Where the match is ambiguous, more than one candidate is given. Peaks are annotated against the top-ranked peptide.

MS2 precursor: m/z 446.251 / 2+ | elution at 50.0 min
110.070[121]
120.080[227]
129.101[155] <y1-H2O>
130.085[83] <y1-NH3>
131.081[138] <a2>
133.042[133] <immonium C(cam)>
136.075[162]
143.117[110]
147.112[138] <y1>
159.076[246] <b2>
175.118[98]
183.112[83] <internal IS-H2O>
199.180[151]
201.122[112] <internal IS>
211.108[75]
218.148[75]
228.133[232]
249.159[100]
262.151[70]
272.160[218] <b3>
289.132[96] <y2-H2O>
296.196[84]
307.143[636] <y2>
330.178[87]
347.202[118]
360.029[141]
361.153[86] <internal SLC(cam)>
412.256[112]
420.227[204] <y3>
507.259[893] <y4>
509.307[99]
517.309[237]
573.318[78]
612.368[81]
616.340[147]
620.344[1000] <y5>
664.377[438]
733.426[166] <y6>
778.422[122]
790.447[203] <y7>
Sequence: TGIISLC(cam)K (almost certain)
PTMs: carbamidomethylation on C7 | Monoisotopic mass: 890.4895 Da | Matched intensity: 59% | Species: Homo sapiens | Neutral mass: 890.487 Da

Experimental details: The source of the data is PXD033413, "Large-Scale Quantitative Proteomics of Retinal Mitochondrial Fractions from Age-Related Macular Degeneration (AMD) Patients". Sample source (organism): Homo sapiens. Conditions of this sample: material: retinal pigment epithelium, organelle-enriched fraction; clinical group: no AMD (Minnesota Grading System stage 1). Proteolysis was carried out with trypsin. MS used: Orbitrap Fusion Lumos.